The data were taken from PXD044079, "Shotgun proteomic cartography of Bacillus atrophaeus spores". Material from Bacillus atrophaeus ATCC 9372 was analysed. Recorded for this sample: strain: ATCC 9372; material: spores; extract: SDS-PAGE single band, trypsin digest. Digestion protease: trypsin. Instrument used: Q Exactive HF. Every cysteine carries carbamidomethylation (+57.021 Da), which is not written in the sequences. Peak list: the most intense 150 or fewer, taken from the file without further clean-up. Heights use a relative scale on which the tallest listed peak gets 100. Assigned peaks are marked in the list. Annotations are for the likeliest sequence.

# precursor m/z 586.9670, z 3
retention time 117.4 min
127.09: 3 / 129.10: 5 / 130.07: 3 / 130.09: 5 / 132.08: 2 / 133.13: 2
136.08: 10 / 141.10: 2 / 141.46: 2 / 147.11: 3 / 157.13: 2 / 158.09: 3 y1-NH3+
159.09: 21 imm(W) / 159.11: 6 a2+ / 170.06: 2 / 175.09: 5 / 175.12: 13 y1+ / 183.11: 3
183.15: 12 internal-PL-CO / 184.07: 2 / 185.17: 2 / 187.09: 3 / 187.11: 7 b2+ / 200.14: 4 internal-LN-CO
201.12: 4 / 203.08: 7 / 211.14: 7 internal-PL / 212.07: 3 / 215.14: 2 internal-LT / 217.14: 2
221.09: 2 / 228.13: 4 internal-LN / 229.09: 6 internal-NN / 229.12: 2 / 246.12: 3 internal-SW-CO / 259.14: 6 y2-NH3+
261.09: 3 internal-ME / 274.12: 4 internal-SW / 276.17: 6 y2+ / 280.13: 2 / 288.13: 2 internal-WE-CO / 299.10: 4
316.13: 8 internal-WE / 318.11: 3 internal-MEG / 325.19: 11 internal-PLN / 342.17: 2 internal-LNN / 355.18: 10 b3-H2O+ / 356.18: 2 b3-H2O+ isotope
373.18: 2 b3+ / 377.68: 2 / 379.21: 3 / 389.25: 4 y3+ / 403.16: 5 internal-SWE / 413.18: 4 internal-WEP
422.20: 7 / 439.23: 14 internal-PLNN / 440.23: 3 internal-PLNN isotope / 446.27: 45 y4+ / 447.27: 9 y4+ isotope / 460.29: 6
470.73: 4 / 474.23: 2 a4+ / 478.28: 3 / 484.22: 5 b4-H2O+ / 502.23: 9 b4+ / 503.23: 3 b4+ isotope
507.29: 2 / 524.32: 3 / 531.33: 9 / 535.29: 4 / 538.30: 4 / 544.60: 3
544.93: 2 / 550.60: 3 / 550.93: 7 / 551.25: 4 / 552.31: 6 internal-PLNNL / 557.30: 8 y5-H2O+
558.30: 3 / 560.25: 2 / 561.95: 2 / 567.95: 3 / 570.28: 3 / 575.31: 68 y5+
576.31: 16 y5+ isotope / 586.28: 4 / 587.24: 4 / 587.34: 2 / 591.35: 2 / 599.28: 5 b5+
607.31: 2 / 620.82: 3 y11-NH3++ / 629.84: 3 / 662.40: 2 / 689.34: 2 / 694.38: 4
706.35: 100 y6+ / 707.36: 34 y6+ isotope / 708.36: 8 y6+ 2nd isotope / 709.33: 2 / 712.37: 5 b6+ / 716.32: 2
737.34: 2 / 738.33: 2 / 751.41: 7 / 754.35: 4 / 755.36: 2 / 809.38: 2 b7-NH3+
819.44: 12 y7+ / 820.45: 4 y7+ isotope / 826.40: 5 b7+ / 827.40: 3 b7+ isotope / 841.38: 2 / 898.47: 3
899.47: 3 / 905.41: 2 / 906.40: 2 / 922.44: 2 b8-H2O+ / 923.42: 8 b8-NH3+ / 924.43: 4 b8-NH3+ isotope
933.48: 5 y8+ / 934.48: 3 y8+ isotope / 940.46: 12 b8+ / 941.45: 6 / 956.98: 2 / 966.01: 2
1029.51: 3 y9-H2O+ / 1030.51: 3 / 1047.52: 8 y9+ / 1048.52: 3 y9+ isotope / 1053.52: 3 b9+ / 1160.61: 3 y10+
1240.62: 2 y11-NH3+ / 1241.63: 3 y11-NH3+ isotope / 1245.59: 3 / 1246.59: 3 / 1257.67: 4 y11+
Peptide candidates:
1. VSWEPLNNLMEGLTR (prob. 0.99)
Chemical formula: C77H123N21O24S
Intensity explained: 72%
Taxon: Bacillus atrophaeus
Probable second peptide in the scan: AMVPLSEMFGYATALR, 3+, precursor 586.30. Ions: b2+ 203.08, y4+ 460.29, y5+ 531.33, y6+ 694.38, y7+ 751.41, y8+ 898.47, y11+ 1245.59